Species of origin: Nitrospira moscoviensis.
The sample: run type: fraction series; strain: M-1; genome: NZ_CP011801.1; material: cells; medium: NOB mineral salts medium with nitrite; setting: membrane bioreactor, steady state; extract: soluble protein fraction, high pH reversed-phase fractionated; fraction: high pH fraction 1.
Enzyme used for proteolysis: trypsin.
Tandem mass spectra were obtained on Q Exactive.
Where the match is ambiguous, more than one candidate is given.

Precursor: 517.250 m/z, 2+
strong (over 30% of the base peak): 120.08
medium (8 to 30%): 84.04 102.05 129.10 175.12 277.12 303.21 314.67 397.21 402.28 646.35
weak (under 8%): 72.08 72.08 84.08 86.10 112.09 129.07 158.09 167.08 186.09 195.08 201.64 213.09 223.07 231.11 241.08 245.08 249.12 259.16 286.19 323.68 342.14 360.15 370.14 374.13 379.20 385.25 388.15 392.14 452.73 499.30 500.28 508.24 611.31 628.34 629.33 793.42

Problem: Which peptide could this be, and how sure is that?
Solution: (pyro)-QEFEDVKR
Reliability: 99%

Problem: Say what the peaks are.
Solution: F immonium = 120.08 | y1+ = 175.12 | y3+ = 402.28 | y5+ = 646.35 | y2+ = 303.21 | y6++ = 397.21 | a1+ = 84.04 | internal-EF = 277.12 | E immonium = 102.05 | y5-H2O++ = 314.67 | internal-EF-CO = 249.12 | y5-H2O+ = 628.34 | b2+ = 241.08 | internal-FED = 392.14 | y6+ = 793.42 | a2+ = 213.09 | b3+ = 388.15 | V immonium = 72.08 | y5++ = 323.68 | y2-NH3+ = 286.19 | a3+ = 360.15 | R-NH3 immonium = 112.09 | y4-H2O+ = 499.30 | internal-FED-H2O = 374.13 | K-NH3 immonium = 84.08 | y4-NH3+ = 500.28 | parent-H2O++ = 508.24 | y4++ = 259.16 | y3-NH3+ = 385.25 | b2-H2O+ = 223.07 | y7-H2O++ = 452.73 | internal-ED = 245.08 | y1-NH3+ = 158.09 | b3-H2O+ = 370.14

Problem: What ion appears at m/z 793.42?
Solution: m/z 793.42 is y6+: the last 6 residues (FEDVKR), charge 1+.

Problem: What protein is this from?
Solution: Uncharacterized protein (NITMOv2_0954, A0A0K2G8V4), residues 111 to 118.